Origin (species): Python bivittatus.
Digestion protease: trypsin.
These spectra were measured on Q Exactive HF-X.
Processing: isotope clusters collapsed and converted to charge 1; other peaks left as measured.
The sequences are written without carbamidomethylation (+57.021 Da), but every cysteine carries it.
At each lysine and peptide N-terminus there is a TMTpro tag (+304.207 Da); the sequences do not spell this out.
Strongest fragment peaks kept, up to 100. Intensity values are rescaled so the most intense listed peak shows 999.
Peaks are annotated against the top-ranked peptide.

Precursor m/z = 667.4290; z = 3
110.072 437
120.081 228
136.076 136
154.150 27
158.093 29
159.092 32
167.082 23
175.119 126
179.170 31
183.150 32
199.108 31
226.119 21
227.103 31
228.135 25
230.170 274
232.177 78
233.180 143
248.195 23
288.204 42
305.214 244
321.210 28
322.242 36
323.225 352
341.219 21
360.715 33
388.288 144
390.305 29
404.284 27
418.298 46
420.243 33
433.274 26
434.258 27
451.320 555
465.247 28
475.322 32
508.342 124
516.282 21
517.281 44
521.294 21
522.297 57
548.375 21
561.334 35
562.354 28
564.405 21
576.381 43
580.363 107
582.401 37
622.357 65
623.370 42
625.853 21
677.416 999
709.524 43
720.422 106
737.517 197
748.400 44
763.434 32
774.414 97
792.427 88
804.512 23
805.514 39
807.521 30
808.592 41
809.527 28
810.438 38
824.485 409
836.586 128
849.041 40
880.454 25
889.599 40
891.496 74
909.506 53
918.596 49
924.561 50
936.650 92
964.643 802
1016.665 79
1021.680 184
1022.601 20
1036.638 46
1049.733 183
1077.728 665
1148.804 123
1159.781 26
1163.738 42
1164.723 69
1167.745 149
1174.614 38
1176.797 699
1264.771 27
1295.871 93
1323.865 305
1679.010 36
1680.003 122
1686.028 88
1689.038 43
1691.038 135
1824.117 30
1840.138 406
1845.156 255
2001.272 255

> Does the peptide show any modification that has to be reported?
No reportable modification.

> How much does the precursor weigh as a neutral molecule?
The calculation (m/z − 1.00728) × 3 returns 1999.265 Da.

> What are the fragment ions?
451.320 [y1 +K] | 580.363 [y2 +E] | 677.416 [y3 +P] | 824.485 [y4 +F] | 1036.638 [y6 +IV] | 737.517 [b1 +K] | 836.586 [b2 +V] | 964.643 [b3 +Q] | 1077.728 [b4 +I] | 1176.797 [b5 +V] | 1323.865 [b6 +F] | 562.354 [y2-H2O] | 709.524 [a1] | 808.592 [a2] | 936.650 [a3] | 1049.733 [a4] | 1148.804 [a5] | 1295.871 [a6] | 199.108 [internal-PE-CO] | 227.103 [internal-PE] | 228.135 [internal-VQ] | 341.219 [internal-VQI] | 120.081 [imm(F)] | 305.214 [tag ion]

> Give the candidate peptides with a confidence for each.
KVQIVFPEK
ID confidence: near certain
Lower-ranked matches: none in contention